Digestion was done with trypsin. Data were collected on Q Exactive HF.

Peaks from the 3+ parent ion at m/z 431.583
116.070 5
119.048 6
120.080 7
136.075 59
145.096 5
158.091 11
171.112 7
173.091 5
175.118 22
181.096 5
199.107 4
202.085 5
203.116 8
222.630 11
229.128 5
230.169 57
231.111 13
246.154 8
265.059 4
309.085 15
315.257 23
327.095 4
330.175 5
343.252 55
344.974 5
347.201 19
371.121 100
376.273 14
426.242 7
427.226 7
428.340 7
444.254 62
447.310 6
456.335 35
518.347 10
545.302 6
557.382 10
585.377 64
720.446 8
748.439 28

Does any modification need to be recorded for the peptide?
Yes. Modification list: a TMT 6/10/11-plex tag on the N-terminus.

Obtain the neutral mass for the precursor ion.
1291.727 Da, where the mass equals 3 times (m/z − 1.00728).

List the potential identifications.
[+229.1629]-LLEYTPTAR
How sure: firm
Competing matches: none

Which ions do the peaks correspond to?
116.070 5 n/a
119.048 6 n/a
120.080 7 n/a
136.075 59 Y immonium
145.096 5 int(TA-CO)
158.091 11 y1-NH3
171.112 7 int(TP-CO)
173.091 5 int(TA)
175.118 22 y1
181.096 5 int(TP-H2O)
199.107 4 int(TP)
202.085 5 n/a
203.116 8 n/a
222.630 11 y4^2
229.128 5 y2-NH3
230.169 57 tag ion
231.111 13 n/a
246.154 8 y2
265.059 4 n/a
309.085 15 n/a
315.257 23 a1
327.095 4 n/a
330.175 5 y3-NH3
343.252 55 b1
344.974 5 n/a
347.201 19 y3
371.121 100 n/a
376.273 14 n/a
426.242 7 y4-H2O
427.226 7 y4-NH3
428.340 7 a2
444.254 62 y4
447.310 6 n/a
456.335 35 b2
518.347 10 n/a
545.302 6 y5
557.382 10 a3
585.377 64 b3
720.446 8 a4
748.439 28 b4

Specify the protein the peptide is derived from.
Glycogen synthase kinase-3 beta (Gsk3b, Q9WV60, Mus musculus), residues 320 to 328; the same sequence is also encoded elsewhere (other genes: 1).

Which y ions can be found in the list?
y1, y2, y3, y4 and y5.